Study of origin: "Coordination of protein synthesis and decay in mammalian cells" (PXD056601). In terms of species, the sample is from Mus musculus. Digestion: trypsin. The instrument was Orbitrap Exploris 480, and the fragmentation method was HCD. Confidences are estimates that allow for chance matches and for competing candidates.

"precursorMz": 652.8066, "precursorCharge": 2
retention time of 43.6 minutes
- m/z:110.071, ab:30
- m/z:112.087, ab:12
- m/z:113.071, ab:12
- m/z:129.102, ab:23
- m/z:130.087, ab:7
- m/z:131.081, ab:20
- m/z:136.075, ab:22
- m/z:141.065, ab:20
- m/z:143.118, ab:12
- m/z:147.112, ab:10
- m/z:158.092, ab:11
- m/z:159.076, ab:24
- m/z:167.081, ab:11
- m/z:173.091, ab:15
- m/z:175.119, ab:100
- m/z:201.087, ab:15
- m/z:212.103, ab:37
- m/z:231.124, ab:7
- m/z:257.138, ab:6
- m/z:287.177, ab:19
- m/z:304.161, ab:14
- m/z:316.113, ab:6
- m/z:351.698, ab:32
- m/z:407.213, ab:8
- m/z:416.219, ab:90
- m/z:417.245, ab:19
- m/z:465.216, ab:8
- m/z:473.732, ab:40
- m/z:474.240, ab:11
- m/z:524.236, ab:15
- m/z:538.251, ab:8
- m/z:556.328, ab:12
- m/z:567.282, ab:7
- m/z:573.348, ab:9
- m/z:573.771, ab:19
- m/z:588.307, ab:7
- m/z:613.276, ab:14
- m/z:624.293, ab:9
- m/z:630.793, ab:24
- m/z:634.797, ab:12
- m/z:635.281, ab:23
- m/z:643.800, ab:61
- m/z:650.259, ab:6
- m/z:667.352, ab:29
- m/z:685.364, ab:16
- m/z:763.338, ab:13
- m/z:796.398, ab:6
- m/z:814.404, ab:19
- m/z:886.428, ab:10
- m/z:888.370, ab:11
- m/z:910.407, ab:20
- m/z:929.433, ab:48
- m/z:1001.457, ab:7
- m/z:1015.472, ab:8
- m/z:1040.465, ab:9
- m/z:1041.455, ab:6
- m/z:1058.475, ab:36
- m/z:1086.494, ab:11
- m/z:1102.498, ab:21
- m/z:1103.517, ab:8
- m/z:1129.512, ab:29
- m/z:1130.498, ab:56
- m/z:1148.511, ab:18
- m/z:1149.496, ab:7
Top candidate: GTAEDEERLER, probability 0.99
Theoretical neutral mass: 1303.6004 Da
Protein: Carnosine N-methyltransferase (Carnmt1, Q80UY1)
Order not fixed by the main ion series: none
Peak labels:
y1 +R	175.119
y2 +E	304.161
y3 +L	417.245
y4 +R	573.348
y5++ +E	351.698
y6++ +E	416.219
y7++ +D	473.732
y8++ +E	538.251
y9++ +A	573.771
y10++ +T	624.293
b2 +GT	159.076
b8	888.370
b9 +L	1001.457
b10 +E	1130.498
y1-NH3	158.092
y5-NH3	685.364
y6-NH3	814.404
y6-H2O++	407.213
y7-NH3	929.433
y7-NH3++	465.216
y8-NH3	1058.475
y9-NH3	1129.512
b2-H2O	141.065
b3-H2O	212.103
a2	131.081
a10	1102.498
precursor-H2O++	643.800
internal TA	173.091
internal AE	201.087
internal AED	316.113
R-NH3 immonium	112.087